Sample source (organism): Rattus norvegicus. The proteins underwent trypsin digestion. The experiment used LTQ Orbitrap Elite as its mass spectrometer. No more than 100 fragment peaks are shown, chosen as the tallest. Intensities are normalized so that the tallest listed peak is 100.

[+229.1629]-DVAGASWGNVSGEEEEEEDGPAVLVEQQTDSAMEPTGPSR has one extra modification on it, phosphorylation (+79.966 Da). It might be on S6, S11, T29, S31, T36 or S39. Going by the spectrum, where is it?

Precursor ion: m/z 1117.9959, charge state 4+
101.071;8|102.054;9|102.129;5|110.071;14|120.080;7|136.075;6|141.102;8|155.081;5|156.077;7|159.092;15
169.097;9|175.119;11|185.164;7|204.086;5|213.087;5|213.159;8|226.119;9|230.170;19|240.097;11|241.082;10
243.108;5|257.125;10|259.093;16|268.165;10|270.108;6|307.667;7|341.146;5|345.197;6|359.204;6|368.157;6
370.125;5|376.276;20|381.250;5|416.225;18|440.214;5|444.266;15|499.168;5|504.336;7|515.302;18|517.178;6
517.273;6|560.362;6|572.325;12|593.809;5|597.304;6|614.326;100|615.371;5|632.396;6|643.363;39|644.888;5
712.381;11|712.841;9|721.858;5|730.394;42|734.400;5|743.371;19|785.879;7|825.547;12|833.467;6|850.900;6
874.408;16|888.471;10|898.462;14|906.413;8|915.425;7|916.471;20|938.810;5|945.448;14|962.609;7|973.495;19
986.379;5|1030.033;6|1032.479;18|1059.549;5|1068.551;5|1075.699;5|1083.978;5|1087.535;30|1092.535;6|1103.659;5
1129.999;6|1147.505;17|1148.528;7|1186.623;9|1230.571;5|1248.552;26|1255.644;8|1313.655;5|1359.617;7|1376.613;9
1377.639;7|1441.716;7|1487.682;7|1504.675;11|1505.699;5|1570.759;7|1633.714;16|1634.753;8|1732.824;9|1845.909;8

It is on S11, making the peptide [+229.1629]-DVAGASWGNVS[+79.9663]GEEEEEEDGPAVLVEQQTDSAMEPTGPSR. Placement on S11 fits b6 at 730.394, b7 at 916.471 and b9 at 1087.535; placement on S6 does not. On the basis of y12 at 1248.552, y14 at 1504.675 and y15 at 1633.714, the site that fits is S11, not T29. y10 at 1032.479, y11 at 1147.505 and y12 at 1248.552: consistent with S11, not with S31.

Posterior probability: 99%
Identified fragments:
614.33,y6
730.39,b6
643.36,b5
1087.54,b9
1248.55,y12
916.47,b7
230.17,cleaved tag
743.37,y7
973.50,b8
416.23,y4
1032.48,y10
515.30,b3
1147.51,y11
1633.71,y15
259.09,int(EE)
874.41,y8
444.27,b2
159.09,W immonium
945.45,y9
898.46,b7-18
572.33,b4
712.38,b6-18
175.12,y1
1504.68,y14
268.17,int(PAV)
257.13,int(QQ)
241.08,int(EE-18)
102.05,E immonium
226.12,int(GPA)
1376.61,y13
169.10,int(PA)
141.10,int(PA-28)
101.07,Q immonium
213.16,int(VL)
185.16,int(VL-28)
307.67,y6^2
597.30,y6-17
345.20,b1
517.27,y5
359.20,y3
270.11,int(DGP)
517.18,int(EEEE)
341.15,int(DGPA)
615.37,a5
440.21,int(PTGPS)
381.25,int(PAVL)
155.08,int(GP)
1059.55,a9